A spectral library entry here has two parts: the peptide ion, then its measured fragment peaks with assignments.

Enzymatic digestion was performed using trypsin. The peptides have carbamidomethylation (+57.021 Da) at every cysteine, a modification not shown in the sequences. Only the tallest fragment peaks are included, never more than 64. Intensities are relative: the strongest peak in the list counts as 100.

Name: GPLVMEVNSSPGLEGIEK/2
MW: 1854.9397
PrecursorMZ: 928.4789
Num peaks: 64
110.071 8
120.081 11
127.086 21 a2
129.102 12 y1-H2O
130.086 6 y1-NH3
136.075 11
147.113 15 y1
155.081 49 b2
175.119 10
183.149 13 int(PL-CO)
203.121 10 int(VM-CO)
211.144 11 int(PL)
226.118 5
231.116 8 int(VM)
240.170 20 a3
244.165 7
250.155 5 b3-H2O
254.149 7
258.144 11 y2-H2O
261.090 6 int(ME)
268.165 92 b3
276.155 10 y2
276.170 7
310.212 9 int(PLV)
322.212 12
338.181 6
339.238 64 a4
360.158 10 int(VME)
367.233 33 b4
371.210 11
379.197 6
397.207 11 int(PGLE)
399.205 12
405.249 6
422.275 9
446.260 33 y4
470.278 12 a5
478.264 12
496.275 5
498.273 12 b5
539.319 5
567.313 8 int(PGLEGI)
575.303 23 y5
599.321 10 a6
627.314 17 b6
688.389 5 y6
696.354 10
726.386 8 b7
745.408 7 y7
824.449 7 y8-H2O
842.460 100 y8
865.411 5
911.462 6
930.496 13
1016.524 34 y10
1113.545 10 y11-NH3
1130.567 65 y11
1229.635 42 y12
1254.567 8
1340.669 7 y13-H2O
1358.677 33 y13
1472.699 6 y14-NH3
1489.717 48 y14
1588.791 9 y15
Estimated confidence: very strong, 99%

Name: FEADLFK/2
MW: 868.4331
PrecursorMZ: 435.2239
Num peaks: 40
102.055 4 immonium E
103.055 3
110.072 3
120.081 100 immonium F
129.102 10 y1-H2O
130.065 1
130.086 8 y1-NH3
136.075 7
147.113 12 y1
169.133 2
175.119 4
186.091 8
187.071 1 int(AD)
201.123 2 int(DL-CO)
229.118 1 int(DL)
233.165 2 int(LF-CO)
249.123 33 a2
249.159 3
260.197 3
261.159 1 int(LF)
272.160 2
276.170 3 y2-H2O
277.118 10 b2
294.181 22 y2
298.103 4 int(EAD-H2O)
300.155 13 int(ADL)
316.113 6 int(EAD)
334.139 2
383.192 2
401.203 2
407.264 11 y3
411.187 2
419.229 2
429.196 3 int(EADL)
447.224 1 int(ADLF)
463.181 1 b4
522.291 5 y4
593.328 29 y5
704.358 6 y6-H2O
722.370 17 y6
Estimated confidence: very strong, 99%